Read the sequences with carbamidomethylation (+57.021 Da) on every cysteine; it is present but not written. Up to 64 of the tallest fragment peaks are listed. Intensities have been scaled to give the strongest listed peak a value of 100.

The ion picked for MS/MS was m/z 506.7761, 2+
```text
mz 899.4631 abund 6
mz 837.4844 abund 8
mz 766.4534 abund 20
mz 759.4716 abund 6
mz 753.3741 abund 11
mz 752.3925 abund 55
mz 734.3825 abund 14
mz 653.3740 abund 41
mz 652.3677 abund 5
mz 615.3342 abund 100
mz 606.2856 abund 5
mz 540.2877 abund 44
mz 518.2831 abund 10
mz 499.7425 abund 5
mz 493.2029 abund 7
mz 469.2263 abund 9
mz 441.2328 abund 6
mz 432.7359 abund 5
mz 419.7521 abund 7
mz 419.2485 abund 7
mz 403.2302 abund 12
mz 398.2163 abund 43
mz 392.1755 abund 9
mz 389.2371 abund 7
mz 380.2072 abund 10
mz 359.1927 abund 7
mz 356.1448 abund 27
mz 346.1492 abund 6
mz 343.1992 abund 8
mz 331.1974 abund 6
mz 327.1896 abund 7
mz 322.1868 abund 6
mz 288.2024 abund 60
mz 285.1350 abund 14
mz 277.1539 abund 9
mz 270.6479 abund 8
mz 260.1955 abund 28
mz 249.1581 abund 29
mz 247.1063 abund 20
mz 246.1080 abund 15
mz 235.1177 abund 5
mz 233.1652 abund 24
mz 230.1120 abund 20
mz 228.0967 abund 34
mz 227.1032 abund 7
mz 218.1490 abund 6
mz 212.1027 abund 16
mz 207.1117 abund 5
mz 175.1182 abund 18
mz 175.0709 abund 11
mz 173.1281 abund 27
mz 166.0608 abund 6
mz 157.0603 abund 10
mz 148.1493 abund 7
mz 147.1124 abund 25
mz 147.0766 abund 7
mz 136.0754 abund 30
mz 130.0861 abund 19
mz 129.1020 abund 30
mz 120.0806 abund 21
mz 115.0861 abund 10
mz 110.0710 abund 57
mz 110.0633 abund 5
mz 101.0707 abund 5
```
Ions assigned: 147.11 -> y1; 260.20 -> y2; 389.24 -> y3; 518.28 -> y4; 615.33 -> y5; 752.39 -> y6; 899.46 -> y7; 398.22 -> b3; 129.10 -> y1-H2O; 130.09 -> y1-NH3; 734.38 -> y6-H2O; 441.23 -> y7-H2O++; 380.21 -> b3-H2O; 233.17 -> a2; 356.14 -> internal PEE; 469.23 -> internal PEEL; 493.20 -> internal HPEE; 110.07 -> immonium H; 120.08 -> immonium F
Proposed peptides:
1) LFHPEELK (very strong)
Calculated monoisotopic mass: 1011.5389 Da
Explained intensity: 45%
Bonds covered: 7 of 7
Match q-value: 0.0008
Measured neutral mass: 1011.538 Da

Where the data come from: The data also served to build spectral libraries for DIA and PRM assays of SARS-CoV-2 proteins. The proteins were cleaved with trypsin. Run on Orbitrap Fusion Lumos.